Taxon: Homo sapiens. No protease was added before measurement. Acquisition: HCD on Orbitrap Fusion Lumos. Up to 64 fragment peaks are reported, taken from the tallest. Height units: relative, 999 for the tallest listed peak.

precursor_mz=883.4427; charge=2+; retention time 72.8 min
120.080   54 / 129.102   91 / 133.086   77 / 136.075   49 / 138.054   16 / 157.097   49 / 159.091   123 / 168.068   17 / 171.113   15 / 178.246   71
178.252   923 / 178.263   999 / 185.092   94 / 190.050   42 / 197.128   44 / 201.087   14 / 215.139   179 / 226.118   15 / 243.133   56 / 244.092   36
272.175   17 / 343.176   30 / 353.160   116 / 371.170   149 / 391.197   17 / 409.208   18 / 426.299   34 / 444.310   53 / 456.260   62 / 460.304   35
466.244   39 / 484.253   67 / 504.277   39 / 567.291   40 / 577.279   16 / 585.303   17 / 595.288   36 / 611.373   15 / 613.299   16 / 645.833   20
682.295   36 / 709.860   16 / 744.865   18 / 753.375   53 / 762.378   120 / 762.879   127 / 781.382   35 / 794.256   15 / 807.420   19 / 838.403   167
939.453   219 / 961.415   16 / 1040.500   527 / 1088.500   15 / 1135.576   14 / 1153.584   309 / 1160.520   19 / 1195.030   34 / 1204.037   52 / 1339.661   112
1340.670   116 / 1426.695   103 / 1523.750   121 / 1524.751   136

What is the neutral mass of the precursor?
The neutral mass is 1764.871 Da, from (m/z − 1.00728) × 2.

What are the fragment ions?
504.277 y4, 781.382 y6, 838.403 y7, 939.453 y8, 1040.500 y9, 1153.584 y10, 1339.661 y11, 1426.695 y12, 1523.750 y13, 762.378 y13²⁺, 243.133 b2, 613.299 b5, 709.860 b12²⁺, 1135.576 y10-H2O, 753.375 y13-H2O²⁺, 409.208 b4-H2O, 595.288 b5-H2O, 215.139 a2, 585.303 a5, 353.160 internal PSW-H2O, 371.170 internal PSW, 484.253 internal LPSW, 136.075 immonium Y, 159.091 immonium W, 762.879 y13²⁺ iso1, 1340.670 y11 iso1, 1524.751 y13 iso1

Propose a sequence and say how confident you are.
ELPSWLTTGNYRIES
Probability correct: 0.99
Not ruled out: nothing close

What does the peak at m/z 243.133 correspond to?
Ion b2 is the peak at m/z 243.133: the first 2 residues (EL), charge 1+.